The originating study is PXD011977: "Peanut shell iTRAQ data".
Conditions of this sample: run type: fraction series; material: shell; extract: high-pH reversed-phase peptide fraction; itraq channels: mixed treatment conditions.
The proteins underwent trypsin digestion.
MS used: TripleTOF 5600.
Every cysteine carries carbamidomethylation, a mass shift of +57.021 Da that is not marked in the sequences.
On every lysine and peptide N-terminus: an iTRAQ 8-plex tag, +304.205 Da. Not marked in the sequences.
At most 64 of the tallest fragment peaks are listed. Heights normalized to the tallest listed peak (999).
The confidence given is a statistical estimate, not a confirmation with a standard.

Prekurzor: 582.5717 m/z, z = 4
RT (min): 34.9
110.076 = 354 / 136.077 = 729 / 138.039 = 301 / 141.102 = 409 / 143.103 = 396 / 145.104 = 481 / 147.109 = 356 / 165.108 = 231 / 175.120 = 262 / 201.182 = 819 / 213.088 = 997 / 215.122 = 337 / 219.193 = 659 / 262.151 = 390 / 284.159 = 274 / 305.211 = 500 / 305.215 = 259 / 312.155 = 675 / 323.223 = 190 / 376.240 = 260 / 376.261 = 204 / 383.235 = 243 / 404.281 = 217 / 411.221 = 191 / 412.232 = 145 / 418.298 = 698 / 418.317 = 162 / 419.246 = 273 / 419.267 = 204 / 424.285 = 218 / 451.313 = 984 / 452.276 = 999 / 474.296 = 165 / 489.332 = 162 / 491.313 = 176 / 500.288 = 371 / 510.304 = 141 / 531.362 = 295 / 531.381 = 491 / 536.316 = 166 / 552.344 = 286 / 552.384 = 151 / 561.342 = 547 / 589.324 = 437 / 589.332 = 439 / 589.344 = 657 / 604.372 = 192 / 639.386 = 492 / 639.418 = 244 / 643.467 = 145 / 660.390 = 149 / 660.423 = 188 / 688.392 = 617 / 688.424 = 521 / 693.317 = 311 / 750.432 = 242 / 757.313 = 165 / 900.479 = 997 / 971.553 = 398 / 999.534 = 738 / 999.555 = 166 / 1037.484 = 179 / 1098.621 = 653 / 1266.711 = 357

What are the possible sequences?
FHVPDVVVSEFQSTK - firm, 99%

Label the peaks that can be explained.
y1 = 451.313 | y3 = 639.386 | b1 = 452.276 | b2 = 589.344 | b3 = 688.392 | b5 = 900.479 | b6 = 999.555 | b6^2+ = 500.288 | b7 = 1098.621 | y4-17 = 750.432 | b9-18 = 1266.711 | a1 = 424.285 | a2 = 561.342 | a3 = 660.423 | a6 = 971.553 | internal VPD = 312.155 | internal VPDV = 411.221 | cleaved tag = 305.211

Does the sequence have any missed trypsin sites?
Missed sites: 0.

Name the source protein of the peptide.
Probable glucan 1,3-alpha-glucosidase (Ahy_B08g089200, A0A444XX03), residues 116 to 130; it is shared, with other genes numbering 2.

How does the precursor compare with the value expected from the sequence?
Calculation gives m/z 582.5768, hence an error of -8.8 ppm.